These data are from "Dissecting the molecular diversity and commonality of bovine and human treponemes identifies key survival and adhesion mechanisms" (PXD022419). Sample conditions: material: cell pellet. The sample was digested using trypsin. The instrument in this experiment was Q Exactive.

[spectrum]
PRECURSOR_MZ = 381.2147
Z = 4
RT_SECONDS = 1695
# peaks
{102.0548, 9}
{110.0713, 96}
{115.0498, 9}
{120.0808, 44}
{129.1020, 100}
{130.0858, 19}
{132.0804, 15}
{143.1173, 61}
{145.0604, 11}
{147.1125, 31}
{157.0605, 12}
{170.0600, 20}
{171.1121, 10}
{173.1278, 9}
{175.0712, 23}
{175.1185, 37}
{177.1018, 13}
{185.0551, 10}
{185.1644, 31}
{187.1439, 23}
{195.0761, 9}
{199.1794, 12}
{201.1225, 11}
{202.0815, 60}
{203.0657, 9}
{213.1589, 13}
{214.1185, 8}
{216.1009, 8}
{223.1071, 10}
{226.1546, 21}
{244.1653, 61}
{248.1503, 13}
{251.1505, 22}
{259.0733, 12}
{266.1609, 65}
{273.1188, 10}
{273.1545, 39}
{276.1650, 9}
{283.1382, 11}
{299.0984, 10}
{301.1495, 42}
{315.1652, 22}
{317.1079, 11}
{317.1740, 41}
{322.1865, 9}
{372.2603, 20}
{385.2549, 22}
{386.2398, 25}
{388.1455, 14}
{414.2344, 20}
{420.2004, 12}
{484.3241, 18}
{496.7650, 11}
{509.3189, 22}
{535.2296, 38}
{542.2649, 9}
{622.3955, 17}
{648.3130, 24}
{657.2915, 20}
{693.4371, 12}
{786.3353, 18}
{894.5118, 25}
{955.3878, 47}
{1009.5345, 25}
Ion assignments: immonium H at 110.0713 | y1-H2O+ at 129.1020 | y1-NH3+ at 130.0858 | y1+ at 147.1125 | a2+ at 185.1644 | internal-SGG at 202.0815 | b2+ at 213.1589 | internal-GGV at 214.1185 | y2-H2O+ at 226.1546 | y2+ at 244.1653 | internal-SNA at 273.1188 | internal-DSN-H2O at 299.0984 | internal-SGGV at 301.1495 | internal-LSGG at 315.1652 | internal-DSN at 317.1079 | internal-ALH at 322.1865 | y3+ at 372.2603 | a5+ at 386.2398 | internal-DSNA at 388.1455 | b5+ at 414.2344 | y9-NH3++ at 496.7650 | y4+ at 509.3189 | y5+ at 622.3955 | y6+ at 693.4371 | y8+ at 894.5118 | y9+ at 1009.5345
Suggested sequence: VLSGGVDSNALHKPK
Reliability: high, 99%
Modifications: none
Formula: C66H112N20O21
Calculated mass: 1520.8311 Da
Precursor error: -0.9 ppm
Explained intensity: 48%
Cleavages seen: 10 of 14
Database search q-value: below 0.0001
Stretches of unproven order: V1-L2, S3-G5, S8-N9